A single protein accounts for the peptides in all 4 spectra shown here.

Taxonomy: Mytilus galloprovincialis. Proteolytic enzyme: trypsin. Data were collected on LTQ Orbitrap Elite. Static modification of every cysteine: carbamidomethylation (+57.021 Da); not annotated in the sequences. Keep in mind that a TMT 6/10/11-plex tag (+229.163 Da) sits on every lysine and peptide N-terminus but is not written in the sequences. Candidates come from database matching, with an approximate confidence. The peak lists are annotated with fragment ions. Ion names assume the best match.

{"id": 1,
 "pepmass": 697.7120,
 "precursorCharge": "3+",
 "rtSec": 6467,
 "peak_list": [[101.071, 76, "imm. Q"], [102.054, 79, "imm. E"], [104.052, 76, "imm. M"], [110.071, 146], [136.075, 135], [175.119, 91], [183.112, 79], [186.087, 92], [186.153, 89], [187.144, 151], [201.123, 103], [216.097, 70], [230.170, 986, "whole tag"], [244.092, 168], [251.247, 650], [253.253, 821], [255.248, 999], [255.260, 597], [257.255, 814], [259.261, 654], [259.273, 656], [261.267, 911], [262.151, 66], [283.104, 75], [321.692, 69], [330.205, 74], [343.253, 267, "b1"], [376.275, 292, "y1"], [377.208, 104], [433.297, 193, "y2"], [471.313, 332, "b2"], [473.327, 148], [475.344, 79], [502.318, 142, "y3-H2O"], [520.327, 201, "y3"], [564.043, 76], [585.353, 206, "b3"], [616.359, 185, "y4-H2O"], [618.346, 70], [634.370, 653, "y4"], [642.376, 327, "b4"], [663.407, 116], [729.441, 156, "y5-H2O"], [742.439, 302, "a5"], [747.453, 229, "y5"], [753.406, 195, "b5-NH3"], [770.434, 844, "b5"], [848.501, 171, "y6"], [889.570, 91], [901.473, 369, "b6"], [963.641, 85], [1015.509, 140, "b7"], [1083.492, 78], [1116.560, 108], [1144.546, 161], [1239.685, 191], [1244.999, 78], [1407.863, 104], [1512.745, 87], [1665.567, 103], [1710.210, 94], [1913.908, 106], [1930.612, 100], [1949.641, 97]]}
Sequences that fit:
1. LQNGQMNEVTLNSGK	99%

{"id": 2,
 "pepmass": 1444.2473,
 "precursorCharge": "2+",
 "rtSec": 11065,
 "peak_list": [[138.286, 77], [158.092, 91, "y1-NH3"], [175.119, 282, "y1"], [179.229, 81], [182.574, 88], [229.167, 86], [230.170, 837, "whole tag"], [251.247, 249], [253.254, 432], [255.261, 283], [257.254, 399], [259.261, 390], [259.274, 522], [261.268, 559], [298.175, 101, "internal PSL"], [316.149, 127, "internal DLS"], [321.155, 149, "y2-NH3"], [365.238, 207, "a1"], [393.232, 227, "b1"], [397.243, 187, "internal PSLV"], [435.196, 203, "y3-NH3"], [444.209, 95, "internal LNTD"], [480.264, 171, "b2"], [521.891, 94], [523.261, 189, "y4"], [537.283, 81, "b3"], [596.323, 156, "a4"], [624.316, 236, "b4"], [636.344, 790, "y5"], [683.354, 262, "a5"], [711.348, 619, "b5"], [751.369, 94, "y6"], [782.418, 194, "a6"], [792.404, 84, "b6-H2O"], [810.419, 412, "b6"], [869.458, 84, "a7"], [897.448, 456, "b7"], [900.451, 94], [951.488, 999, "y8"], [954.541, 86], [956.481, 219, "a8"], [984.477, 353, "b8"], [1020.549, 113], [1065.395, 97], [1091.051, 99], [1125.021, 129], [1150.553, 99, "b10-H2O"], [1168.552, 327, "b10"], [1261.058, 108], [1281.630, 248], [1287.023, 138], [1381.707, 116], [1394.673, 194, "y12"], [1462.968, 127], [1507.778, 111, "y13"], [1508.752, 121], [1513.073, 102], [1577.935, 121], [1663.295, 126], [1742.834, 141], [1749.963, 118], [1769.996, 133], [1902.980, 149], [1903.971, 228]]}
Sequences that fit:
1. YSGSSVSSPSLVILNTDLSDIANYR	99%

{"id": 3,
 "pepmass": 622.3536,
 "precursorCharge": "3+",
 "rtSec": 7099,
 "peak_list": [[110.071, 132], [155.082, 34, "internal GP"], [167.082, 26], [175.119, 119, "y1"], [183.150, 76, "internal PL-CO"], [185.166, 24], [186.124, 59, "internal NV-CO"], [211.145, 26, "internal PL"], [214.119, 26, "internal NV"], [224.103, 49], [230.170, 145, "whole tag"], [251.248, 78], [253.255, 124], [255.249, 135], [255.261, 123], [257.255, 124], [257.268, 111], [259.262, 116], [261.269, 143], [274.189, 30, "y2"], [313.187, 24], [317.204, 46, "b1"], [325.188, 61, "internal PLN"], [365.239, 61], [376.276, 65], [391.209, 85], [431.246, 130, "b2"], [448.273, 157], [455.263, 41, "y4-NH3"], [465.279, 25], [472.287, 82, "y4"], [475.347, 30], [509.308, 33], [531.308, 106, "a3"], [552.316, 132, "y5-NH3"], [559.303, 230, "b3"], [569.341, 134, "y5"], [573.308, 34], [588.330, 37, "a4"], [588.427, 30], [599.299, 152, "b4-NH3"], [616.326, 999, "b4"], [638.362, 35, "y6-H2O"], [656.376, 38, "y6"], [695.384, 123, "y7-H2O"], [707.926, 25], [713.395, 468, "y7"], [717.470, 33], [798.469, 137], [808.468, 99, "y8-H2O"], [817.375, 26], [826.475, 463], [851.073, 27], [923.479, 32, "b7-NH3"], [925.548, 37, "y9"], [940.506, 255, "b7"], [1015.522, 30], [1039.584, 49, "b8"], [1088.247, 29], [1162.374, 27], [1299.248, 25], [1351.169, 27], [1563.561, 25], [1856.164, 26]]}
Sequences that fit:
1. SNQGPLNVLGSPPTVR	99%

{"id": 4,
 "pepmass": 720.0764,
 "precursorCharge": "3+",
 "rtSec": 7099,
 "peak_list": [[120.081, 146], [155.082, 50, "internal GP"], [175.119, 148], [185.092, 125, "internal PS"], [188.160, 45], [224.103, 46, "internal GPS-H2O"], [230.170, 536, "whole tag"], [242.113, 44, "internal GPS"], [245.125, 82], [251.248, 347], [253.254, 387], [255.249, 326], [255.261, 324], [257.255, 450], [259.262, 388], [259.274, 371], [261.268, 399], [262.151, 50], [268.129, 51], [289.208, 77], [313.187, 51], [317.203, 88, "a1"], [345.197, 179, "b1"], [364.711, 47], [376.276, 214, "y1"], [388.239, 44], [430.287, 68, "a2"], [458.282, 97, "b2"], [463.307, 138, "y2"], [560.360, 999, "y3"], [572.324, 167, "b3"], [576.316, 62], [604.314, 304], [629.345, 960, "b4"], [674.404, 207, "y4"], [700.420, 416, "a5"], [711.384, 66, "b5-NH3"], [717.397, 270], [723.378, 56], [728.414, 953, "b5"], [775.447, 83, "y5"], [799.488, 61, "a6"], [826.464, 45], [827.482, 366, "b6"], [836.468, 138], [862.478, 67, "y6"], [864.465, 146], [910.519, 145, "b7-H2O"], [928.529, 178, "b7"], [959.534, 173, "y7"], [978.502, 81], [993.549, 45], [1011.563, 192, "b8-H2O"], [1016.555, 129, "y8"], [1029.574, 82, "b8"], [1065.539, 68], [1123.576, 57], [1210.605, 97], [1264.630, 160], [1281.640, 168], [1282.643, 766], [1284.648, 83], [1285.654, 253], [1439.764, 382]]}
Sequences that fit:
1. DINGVVTTIGPSTNPSK	99%

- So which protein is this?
  Hemicentin (MGAL_10B047027, A0A8B6FU41).